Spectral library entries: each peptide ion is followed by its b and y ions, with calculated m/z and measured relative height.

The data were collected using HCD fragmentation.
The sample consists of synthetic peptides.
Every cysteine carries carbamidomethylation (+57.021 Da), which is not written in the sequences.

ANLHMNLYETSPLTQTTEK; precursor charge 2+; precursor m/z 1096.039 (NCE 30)
147.113 : 140 [y1]
186.087 : 180 [b2]
276.155 : 120 [y2]
299.171 : 30 [b3]
377.203 : 290 [y3]
436.230 : 1000 [b4]
478.251 : 390 [y4]
567.271 : 630 [b5]
606.309 : 260 [y5]
681.314 : 600 [b6]
707.357 : 420 [y6]
793.388 : 30 [b14++]
794.398 : 650 [b7]
820.441 : 40 [y7]
917.494 : 900 [y8]
946.957 : 520 [y16++]
957.461 : 310 [b8]
958.465 : 40 [b17++]
1003.499 : 50 [y17++]
1004.526 : 390 [y9]
1060.520 : 40 [y18++]
1086.504 : 290 [b9]
1105.573 : 440 [y10]
1187.551 : 150 [b10]
1234.616 : 450 [y11]
1274.583 : 200 [b11]
1397.679 : 720 [y12]
1484.720 : 100 [b13]
1510.764 : 220 [y13]
1624.807 : 370 [y14]
1713.827 : 30 [b15]
1755.847 : 190 [y15]

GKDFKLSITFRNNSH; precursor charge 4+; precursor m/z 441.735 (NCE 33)
156.077 : 1000 [y1]
186.124 : 230 [b2]
243.109 : 100 [y2]
288.661 : 20 [b5++]
301.151 : 290 [b3]
345.203 : 70 [b6++]
357.152 : 10 [y3]
387.686 : 60 [y6++]
388.719 : 20 [b7++]
438.210 : 400 [y7++]
439.574 : 80 [y11+++]
448.219 : 140 [b4]
471.195 : 30 [y4]
488.597 : 100 [y12+++]
494.752 : 200 [y8++]
526.939 : 120 [y13+++]
538.268 : 590 [y9++]
576.314 : 80 [b5]
594.810 : 330 [y10++]
627.296 : 40 [y5]
658.857 : 70 [y11++]
704.391 : 10 [b12++]
774.364 : 80 [y6]
776.430 : 10 [b7]
875.412 : 220 [y7]
988.496 : 30 [y8]
1075.528 : 50 [y9]

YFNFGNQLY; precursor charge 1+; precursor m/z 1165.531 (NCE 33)
182.081 : 140 [y1]
311.139 : 630 [b2]
423.224 : 70 [y3]
425.182 : 1000 [b3]
572.250 : 230 [b4]
629.272 : 200 [b5]
741.357 : 70 [y6]
743.315 : 360 [b6]
871.373 : 310 [b7]
984.457 : 70 [b8]

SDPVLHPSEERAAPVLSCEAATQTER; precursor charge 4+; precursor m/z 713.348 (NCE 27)
175.119 : 90 [y1]
203.066 : 110 [b2]
267.138 : 10 [y4++]
300.119 : 30 [b3]
304.162 : 70 [y2]
317.661 : 100 [y5++]
353.180 : 30 [y6++]
388.698 : 20 [y7++]
399.187 : 70 [b4]
405.209 : 200 [y3]
496.248 : 20 [b14+++]
512.271 : 80 [b5]
529.271 : 40 [b15+++]
533.268 : 300 [y4]
566.965 : 110 [b16+++]
576.751 : 40 [y10++]
595.976 : 80 [b17+++]
624.304 : 20 [b11++]
634.315 : 780 [y5]
649.330 : 180 [b6]
695.341 : 180 [b13++]
705.353 : 890 [y6]
716.013 : 30 [b20+++]
743.868 : 30 [b14++]
773.374 : 50 [b22+++]
776.390 : 640 [y7]
793.402 : 1000 [b15++]
849.944 : 910 [b16++]
883.441 : 40 [y24+++]
893.460 : 520 [b17++]
905.432 : 330 [y8]
962.458 : 20 [b9]
973.475 : 230 [b18++]
1037.997 : 320 [b19++]
1065.463 : 100 [y9]
1073.515 : 120 [b20++]
1101.526 : 20 [y20++]
1109.034 : 70 [b21++]
1152.495 : 50 [y10]
1159.558 : 10 [b22++]
1389.676 : 10 [b13]

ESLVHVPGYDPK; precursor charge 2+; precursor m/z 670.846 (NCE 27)
147.113 : 80 [y1]
244.166 : 1000 [y2]
330.166 : 70 [b3]
456.732 : 50 [y8++]
506.267 : 60 [y9++]
562.809 : 20 [y10++]
566.293 : 170 [b5]
606.325 : 20 [y11++]
665.362 : 480 [b6]
676.330 : 440 [y6]
775.398 : 150 [y7]
912.457 : 170 [y8]
1011.526 : 20 [y9]
1097.526 : 400 [b10]

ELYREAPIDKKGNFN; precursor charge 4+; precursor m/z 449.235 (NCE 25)
133.061 : 370 [y1]
280.129 : 20 [y2]
344.854 : 60 [y9+++]
354.195 : 40 [y6++]
411.709 : 10 [y7++]
463.581 : 250 [y12+++]
468.251 : 50 [y8++]
516.777 : 1000 [y9++]
517.935 : 250 [y13+++]
552.296 : 40 [y10++]
554.626 : 10 [b14+++]
555.630 : 40 [y14+++]
579.289 : 10 [y5]
608.322 : 20 [b10++]
616.817 : 30 [y11++]
707.383 : 20 [y6]
822.410 : 70 [y7]
935.495 : 20 [y8]

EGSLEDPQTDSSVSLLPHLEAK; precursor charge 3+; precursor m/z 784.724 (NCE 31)
147.113 : 70 [y1]
187.071 : 50 [b2]
218.150 : 100 [y2]
274.103 : 160 [b3]
299.171 : 40 [y5++]
347.193 : 70 [y3]
347.698 : 50 [y6++]
387.187 : 30 [b4]
460.277 : 90 [y4]
504.298 : 20 [y9++]
516.230 : 60 [b5]
597.336 : 80 [y5]
631.257 : 80 [b6]
694.388 : 1000 [y6]
748.901 : 20 [y14++]
807.472 : 200 [y7]
812.931 : 20 [y15++]
856.368 : 40 [b8]
861.457 : 350 [y16++]
918.971 : 50 [y17++]
920.556 : 90 [y8]
983.492 : 40 [y18++]
1007.588 : 300 [y9]
1040.034 : 20 [y19++]
1106.657 : 70 [y10]
1159.475 : 20 [b11]
1193.689 : 70 [y11]
1246.507 : 20 [b12]
1280.721 : 70 [y12]
1395.748 : 60 [y13]
1496.796 : 80 [y14]

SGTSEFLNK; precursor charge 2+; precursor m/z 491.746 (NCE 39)
145.061 : 370 [b2]
147.113 : 310 [y1]
246.108 : 140 [b3]
261.156 : 1000 [y2]
374.240 : 280 [y3]
521.308 : 250 [y4]
650.351 : 100 [y5]
737.383 : 170 [y6]
838.430 : 30 [y7]
895.452 : 20 [y8]

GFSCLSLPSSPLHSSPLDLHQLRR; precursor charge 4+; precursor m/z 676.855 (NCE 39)
175.119 : 1000 [y1]
205.097 : 440 [b2]
292.129 : 150 [b3]
331.220 : 30 [y2]
355.214 : 50 [y5++]
411.756 : 860 [y6++]
444.304 : 60 [y3]
452.160 : 20 [b4]
469.270 : 40 [y7++]
486.936 : 310 [y12+++]
524.630 : 40 [y13+++]
556.981 : 160 [y14+++]
565.244 : 30 [b5]
572.363 : 60 [y4]
574.338 : 130 [y9++]
585.992 : 110 [y15+++]
617.854 : 230 [y10++]
647.354 : 300 [y17+++]
661.370 : 700 [y11++]
685.048 : 20 [y18+++]
709.422 : 50 [y5]
729.900 : 670 [y12++]
786.442 : 230 [y13++]
822.506 : 450 [y6]
834.968 : 520 [y14++]
878.484 : 570 [y15++]
922.000 : 270 [y16++]
937.533 : 40 [y7]
970.527 : 510 [y17++]
1070.585 : 50 [y19++]
1147.669 : 70 [y9]
1234.702 : 30 [y10]
1321.734 : 30 [y11]

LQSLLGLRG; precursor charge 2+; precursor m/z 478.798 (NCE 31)
242.150 : 190 [b2]
329.182 : 60 [b3]
345.224 : 10 [y3]
402.246 : 180 [y4]
515.330 : 190 [y5]
628.414 : 130 [y6]
715.446 : 1000 [y7]
843.505 : 70 [y8]

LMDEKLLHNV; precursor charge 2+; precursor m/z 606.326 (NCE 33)
118.086 : 30 [y1]
232.129 : 370 [y2]
245.132 : 310 [b2]
360.159 : 300 [b3]
362.229 : 50 [y6++]
369.188 : 830 [y3]
426.751 : 80 [y7++]
482.272 : 280 [y4]
484.264 : 250 [y8++]
489.201 : 100 [b4]
490.765 : 220 [b8++]
547.787 : 250 [b9++]
549.784 : 390 [y9++]
595.356 : 280 [y5]
617.296 : 170 [b5]
723.451 : 310 [y6]
730.380 : 300 [b6]
843.464 : 240 [b7]
852.494 : 290 [y7]
967.521 : 1000 [y8]
980.523 : 240 [b8]
1098.561 : 300 [y9]

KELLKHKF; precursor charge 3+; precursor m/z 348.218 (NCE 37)
166.086 : 700 [y1]
216.124 : 150 [y3++]
258.145 : 150 [b2]
294.181 : 900 [y2]
336.713 : 100 [y5++]
371.229 : 250 [b3]
375.237 : 150 [b6++]
393.255 : 50 [y6++]
431.240 : 1000 [y3]
439.285 : 100 [b7++]
484.313 : 100 [b4]
559.335 : 350 [y4]
672.419 : 200 [y5]
749.467 : 100 [b6]

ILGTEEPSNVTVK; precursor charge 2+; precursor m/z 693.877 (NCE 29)
147.113 : 132 [y1]
227.175 : 358 [b2]
246.181 : 76 [y2]
347.229 : 151 [y3]
372.716 : 38 [y7++]
446.297 : 19 [y4]
560.340 : 19 [y5]
647.372 : 19 [y6]
744.425 : 1000 [y7]
873.468 : 321 [y8]
1002.510 : 76 [y9]
1160.579 : 151 [y11]

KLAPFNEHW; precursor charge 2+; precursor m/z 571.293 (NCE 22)
205.097 : 250 [y1]
242.186 : 200 [b2]
313.223 : 380 [b3]
342.156 : 120 [y2]
415.185 : 50 [y6++]
450.704 : 70 [y7++]
469.248 : 550 [b8++]
585.242 : 50 [y4]
800.430 : 140 [b7]
829.363 : 1000 [y6]
900.400 : 880 [y7]
937.489 : 280 [b8]
1013.484 : 550 [y8]